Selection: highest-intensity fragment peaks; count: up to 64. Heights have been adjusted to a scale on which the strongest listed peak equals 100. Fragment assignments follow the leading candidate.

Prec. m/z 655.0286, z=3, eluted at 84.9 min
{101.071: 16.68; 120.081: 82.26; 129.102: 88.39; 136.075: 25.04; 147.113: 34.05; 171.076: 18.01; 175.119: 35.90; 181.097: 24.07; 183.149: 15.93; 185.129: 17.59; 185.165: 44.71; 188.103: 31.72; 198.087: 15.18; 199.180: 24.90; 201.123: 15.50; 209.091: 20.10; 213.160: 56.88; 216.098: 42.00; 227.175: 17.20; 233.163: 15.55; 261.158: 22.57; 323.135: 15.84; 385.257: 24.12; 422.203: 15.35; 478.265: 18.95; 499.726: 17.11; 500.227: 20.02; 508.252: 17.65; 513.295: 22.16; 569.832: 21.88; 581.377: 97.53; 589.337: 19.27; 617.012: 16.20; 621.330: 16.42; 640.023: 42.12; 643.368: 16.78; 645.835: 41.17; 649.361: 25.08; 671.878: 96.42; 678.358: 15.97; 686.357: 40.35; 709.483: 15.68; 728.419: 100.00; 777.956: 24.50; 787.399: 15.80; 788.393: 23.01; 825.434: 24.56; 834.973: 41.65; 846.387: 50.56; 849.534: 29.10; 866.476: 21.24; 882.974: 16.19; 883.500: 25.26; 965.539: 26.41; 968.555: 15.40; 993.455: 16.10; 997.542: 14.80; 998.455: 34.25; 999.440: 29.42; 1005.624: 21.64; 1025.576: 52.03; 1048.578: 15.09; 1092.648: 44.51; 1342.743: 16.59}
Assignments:
175.119  y1 +R
385.257  y3 +PL
581.377  y5 +PV
968.555  y9
1025.576  y10 +G
513.295  y10++
569.832  y11++ +L
643.368  y12++ +F
1342.743  y13 +G
671.878  y13++
728.419  y14++ +I
777.956  y15++ +V
834.973  y16++ +N
883.500  y17++ +P
589.337  y17+++
617.012  y18+++ +T[-18.0106]
198.087  b2 +NT[-18.0106]
508.252  b5 +PNV
621.330  b6 +I
678.358  b7 +G
825.434  b8 +F
649.361  prec-NH3+++
181.097  internal T[-18.0106]P
185.165  internal VI-CO
213.160  internal VI
233.163  internal FL-CO
261.158  internal FL
120.081  F immonium
Best candidate: NT[-18.0106]PNVIGFLGGSDKPVPLR [85%]
Mods: dehydration on T2
Chemical formula: C89H143N25O25
Explained intensity: 51%
Cleavages seen: 13 of 18
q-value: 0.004
Protein: Transcription termination/antitermination protein NusG (nusG, A0A139L2V0)
Protein's organism: Bacteroides intestinalis

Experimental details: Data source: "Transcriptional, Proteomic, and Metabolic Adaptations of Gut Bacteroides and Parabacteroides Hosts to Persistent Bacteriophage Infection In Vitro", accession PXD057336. The proteins were cleaved with trypsin. Instrument: Orbitrap Exploris 480 (fragmentation by HCD).